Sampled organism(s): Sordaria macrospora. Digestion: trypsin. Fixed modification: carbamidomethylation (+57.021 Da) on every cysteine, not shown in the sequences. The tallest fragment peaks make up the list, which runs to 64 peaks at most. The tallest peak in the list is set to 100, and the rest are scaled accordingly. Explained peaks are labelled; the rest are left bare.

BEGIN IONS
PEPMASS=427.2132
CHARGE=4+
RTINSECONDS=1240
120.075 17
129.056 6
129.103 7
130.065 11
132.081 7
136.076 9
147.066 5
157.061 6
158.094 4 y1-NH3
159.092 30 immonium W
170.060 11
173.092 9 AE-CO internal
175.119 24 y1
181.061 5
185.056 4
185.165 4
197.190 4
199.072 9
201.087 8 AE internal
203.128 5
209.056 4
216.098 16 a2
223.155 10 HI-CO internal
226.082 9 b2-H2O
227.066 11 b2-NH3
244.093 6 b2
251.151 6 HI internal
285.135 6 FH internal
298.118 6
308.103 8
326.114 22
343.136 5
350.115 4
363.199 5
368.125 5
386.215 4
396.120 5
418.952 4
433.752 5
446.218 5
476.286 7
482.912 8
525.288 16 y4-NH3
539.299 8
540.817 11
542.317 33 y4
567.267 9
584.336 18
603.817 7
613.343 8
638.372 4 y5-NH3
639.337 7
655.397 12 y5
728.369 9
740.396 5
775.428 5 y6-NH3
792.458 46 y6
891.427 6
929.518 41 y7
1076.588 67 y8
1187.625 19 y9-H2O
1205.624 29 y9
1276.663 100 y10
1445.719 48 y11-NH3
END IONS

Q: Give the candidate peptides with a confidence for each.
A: NEWAEFHHIPNRR [confident, 99%]

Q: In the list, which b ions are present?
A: b2.